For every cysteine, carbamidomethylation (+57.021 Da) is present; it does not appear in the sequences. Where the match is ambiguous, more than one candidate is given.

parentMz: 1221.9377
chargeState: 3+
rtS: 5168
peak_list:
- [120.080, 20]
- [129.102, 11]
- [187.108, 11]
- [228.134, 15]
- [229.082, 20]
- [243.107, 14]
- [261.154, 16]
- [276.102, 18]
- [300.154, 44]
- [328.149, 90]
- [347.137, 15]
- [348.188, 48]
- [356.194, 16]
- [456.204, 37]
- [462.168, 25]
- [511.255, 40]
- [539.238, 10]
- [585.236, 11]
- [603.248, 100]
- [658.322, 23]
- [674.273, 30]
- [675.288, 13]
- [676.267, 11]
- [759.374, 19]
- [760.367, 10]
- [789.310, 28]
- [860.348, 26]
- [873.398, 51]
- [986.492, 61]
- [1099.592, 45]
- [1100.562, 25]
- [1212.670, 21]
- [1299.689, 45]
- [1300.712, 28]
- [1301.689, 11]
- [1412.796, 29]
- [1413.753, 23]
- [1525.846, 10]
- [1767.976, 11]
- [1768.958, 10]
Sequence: (ac)-ADVQM(ox)ADAETFAFQAEINQLLSLIINTFYSNK (0.99)
Calculated monoisotopic mass: 3662.7814 Da
Error: +2.7 ppm
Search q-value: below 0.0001
Observed mass: 3662.791 Da
Residues the ladder does not order: A1-D2, E9-I17, N18-Q19, N31-K32
Assignments: 120.080 is imm(F); 129.102 is y(1)-H2O; 228.134 is internal VQ; 229.082 is b(2); 243.107 is internal NQ; 261.154 is y(2); 276.102 is internal QM(ox); 300.154 is a(3); 328.149 is b(3); 347.137 is internal QM(ox)A; 348.188 is y(3); 356.194 is internal INQ; 456.204 is b(4); 462.168 is internal QM(ox)AD; 511.255 is y(4); 585.236 is b(5)-H2O; 603.248 is b(5); 658.322 is y(5); 674.273 is b(6); 759.374 is y(6); 789.310 is b(7); 860.348 is b(8); 873.398 is y(7); 986.492 is y(8); 1099.592 is y(9); 1212.670 is y(10); 1299.689 is y(11); 1412.796 is y(12); 1525.846 is y(13); 1767.976 is y(15)

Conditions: Source organism: Arabidopsis thaliana. The sample: strain: Col-0; material: seedling nuclei; time: 15-day-old seedlings; medium: MS medium with 1% sucrose; extract: nuclear protein extract. Protease used: trypsin. The mass spectrometer used for acquisition was Q Exactive Plus.